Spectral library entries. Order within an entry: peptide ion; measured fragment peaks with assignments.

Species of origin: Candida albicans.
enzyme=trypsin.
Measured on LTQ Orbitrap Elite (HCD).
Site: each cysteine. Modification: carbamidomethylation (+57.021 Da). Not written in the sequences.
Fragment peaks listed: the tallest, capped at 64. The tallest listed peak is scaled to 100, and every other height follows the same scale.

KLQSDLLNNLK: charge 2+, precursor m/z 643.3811
101.07 : 14 = Q immonium
101.11 : 8 = a1
110.07 : 18
120.08 : 33
129.10 : 100 = y1-H2O
130.09 : 18 = y1-NH3
131.12 : 50
136.08 : 16
147.11 : 35 = y1
157.13 : 17
175.12 : 20
185.13 : 12
197.13 : 7
197.17 : 9
200.14 : 7
201.12 : 6
208.10 : 9
212.14 : 6
214.16 : 6
218.15 : 10
224.18 : 6 = b2-H2O
225.12 : 22
228.14 : 9
231.11 : 7
237.14 : 8
242.15 : 58
242.19 : 8 = b2
260.20 : 8 = y2
328.20 : 9
329.18 : 11 = LQS internal
346.21 : 19
374.24 : 8 = y3
445.28 : 23
488.18 : 6
488.29 : 11 = y4
513.79 : 6 = b9++
515.26 : 9
544.35 : 8
576.31 : 6
580.30 : 16
595.80 : 7
601.37 : 7 = y5
605.26 : 7
617.23 : 6
645.34 : 35
673.39 : 8
685.40 : 7 = b6
704.34 : 7
714.46 : 7 = y6
798.48 : 6 = b7
817.45 : 6
818.44 : 8
845.44 : 9
902.46 : 33
912.52 : 6 = b8
916.52 : 14 = y8
964.49 : 6
975.52 : 7
1026.56 : 10 = b9
1027.55 : 13 = y9-NH3
1044.57 : 13 = y9
1049.53 : 65
1157.66 : 12 = y10
1160.57 : 10
Posterior probability: 0.99

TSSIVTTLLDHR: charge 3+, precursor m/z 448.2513
101.07 : 22
102.06 : 23
104.05 : 12
110.07 : 61 = H immonium
116.07 : 24
120.08 : 100
129.07 : 14
129.10 : 42
130.07 : 14
130.09 : 29
132.08 : 9
136.08 : 48
143.08 : 12
143.12 : 30
147.11 : 43
156.08 : 9
158.09 : 13 = y1-NH3
159.09 : 46
159.11 : 27
161.09 : 38 = a2
167.06 : 10
169.13 : 11
171.08 : 27 = b2-H2O
171.11 : 14
173.13 : 58
175.12 : 48 = y1
185.09 : 10
185.17 : 12
187.15 : 81
189.09 : 30 = b2
197.13 : 12
199.18 : 14
201.09 : 10
201.12 : 38
211.15 : 11
212.14 : 9
215.14 : 13
217.08 : 11
235.11 : 9
242.15 : 9
244.17 : 17
248.16 : 14
258.11 : 9 = b3-H2O
260.20 : 14
270.15 : 10
312.18 : 83 = y2
340.74 : 20
360.03 : 10
361.03 : 43
389.18 : 13
402.25 : 16
421.28 : 12
427.21 : 11 = y3
430.24 : 13
444.29 : 10
501.32 : 9
540.29 : 19 = y4
583.42 : 14
653.38 : 15 = y5
680.38 : 11
680.47 : 29
754.42 : 16 = y6
855.47 : 25 = y7
954.54 : 14 = y8
Posterior probability: 0.99

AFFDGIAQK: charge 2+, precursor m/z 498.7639
101.07 : 6 = Q immonium
102.06 : 6
103.06 : 4
110.07 : 17
120.08 : 100 = F immonium
129.07 : 3
129.10 : 23 = y1-H2O
130.09 : 10 = y1-NH3
132.08 : 7
136.08 : 39
143.12 : 3
147.11 : 17 = y1
157.13 : 3
158.09 : 3
159.09 : 3
159.11 : 4
173.13 : 3
175.12 : 11
177.10 : 3
183.15 : 4
185.13 : 3
185.17 : 4
186.09 : 6
187.11 : 3
191.12 : 17 = a2
197.13 : 4
199.18 : 15
200.14 : 3
201.12 : 4
203.12 : 5
205.10 : 6
207.11 : 17
219.11 : 4 = b2
221.13 : 6
227.18 : 6
228.14 : 4
231.11 : 4
233.13 : 3
234.13 : 3
235.11 : 8
237.12 : 3
244.17 : 9
249.16 : 2
258.15 : 3 = y2-NH3
261.16 : 3
275.17 : 3 = y2
285.16 : 5
288.20 : 3
294.18 : 3
307.15 : 6
341.22 : 3
346.21 : 4 = y3
351.21 : 3
375.22 : 2
420.23 : 5
516.32 : 3 = y5
536.29 : 3
631.34 : 3 = y6
647.36 : 3
753.37 : 4
760.45 : 3
763.41 : 2
772.46 : 6
778.41 : 4 = y7
Posterior probability: 0.99

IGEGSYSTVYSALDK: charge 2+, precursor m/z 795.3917
101.07 : 20
102.06 : 52 = E immonium
104.05 : 18
110.07 : 28
120.08 : 84
129.10 : 86 = y1-H2O
130.09 : 30 = y1-NH3
136.08 : 92 = Y immonium
143.12 : 23 = a2
147.11 : 66 = y1
155.12 : 19
159.08 : 21
159.09 : 20
171.11 : 57 = b2
173.13 : 25
175.12 : 82
183.11 : 23
185.13 : 18
187.07 : 46
187.11 : 100
187.15 : 88
195.11 : 38
200.14 : 89
201.12 : 21
213.13 : 22
215.14 : 50
216.10 : 17
228.14 : 43
231.10 : 20
234.12 : 23
244.09 : 37 = GEG internal
259.09 : 27
262.14 : 36 = y2
294.18 : 18
296.16 : 28
300.16 : 24 = b3
313.12 : 17
324.16 : 34
329.18 : 23
338.18 : 36
342.17 : 42
343.16 : 29
375.23 : 22 = y3
388.22 : 23
446.26 : 22 = y4
533.30 : 35 = y5
696.36 : 47 = y6
760.35 : 23
797.43 : 28
855.37 : 18
896.48 : 30 = y8
897.46 : 21
933.49 : 19
983.51 : 61 = y9
1004.44 : 59
1103.50 : 35
1112.54 : 36
1132.48 : 19
1146.58 : 31 = y10
1219.53 : 18
1290.63 : 29 = y12
1360.59 : 17
1373.66 : 17
1476.70 : 19 = y14
Posterior probability: 0.99